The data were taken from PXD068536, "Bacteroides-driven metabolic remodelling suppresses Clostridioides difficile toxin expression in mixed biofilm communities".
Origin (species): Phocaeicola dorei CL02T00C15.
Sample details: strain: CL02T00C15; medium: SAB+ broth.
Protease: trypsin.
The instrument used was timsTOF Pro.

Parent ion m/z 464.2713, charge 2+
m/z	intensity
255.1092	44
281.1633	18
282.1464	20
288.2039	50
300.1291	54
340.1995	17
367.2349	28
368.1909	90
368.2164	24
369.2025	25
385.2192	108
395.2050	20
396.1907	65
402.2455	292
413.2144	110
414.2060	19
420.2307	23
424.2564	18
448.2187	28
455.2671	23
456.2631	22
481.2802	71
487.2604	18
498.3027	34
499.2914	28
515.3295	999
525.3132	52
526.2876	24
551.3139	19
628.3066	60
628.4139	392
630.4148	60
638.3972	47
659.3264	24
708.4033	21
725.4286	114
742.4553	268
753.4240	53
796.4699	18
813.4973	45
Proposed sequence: GGANIINLR
Probability: 99%
Chemical formula: C39H70N14O12; Calculated mass: 926.5298 Da; Precursor mass error: -1.8 ppm
Annotation:
255.1092	44	n/a
281.1633	18	n/a
282.1464	20	n/a
288.2039	50	y2
300.1291	54	b4
340.1995	17	n/a
367.2349	28	n/a
368.1909	90	n/a
368.2164	24	n/a
369.2025	25	n/a
385.2192	108	y3-NH3
395.2050	20	b5-H2O
396.1907	65	b5-NH3
402.2455	292	y3
413.2144	110	b5
414.2060	19	n/a
420.2307	23	n/a
424.2564	18	n/a
448.2187	28	n/a
455.2671	23	precursor-H2O²⁺
456.2631	22	n/a
481.2802	71	n/a
487.2604	18	n/a
498.3027	34	y4-NH3
499.2914	28	n/a
515.3295	999	y4
525.3132	52	n/a
526.2876	24	n/a
551.3139	19	n/a
628.3066	60	n/a
628.4139	392	y5
630.4148	60	n/a
638.3972	47	n/a
659.3264	24	n/a
708.4033	21	n/a
725.4286	114	y6-NH3
742.4553	268	y6
753.4240	53	b8
796.4699	18	y7-NH3
813.4973	45	y7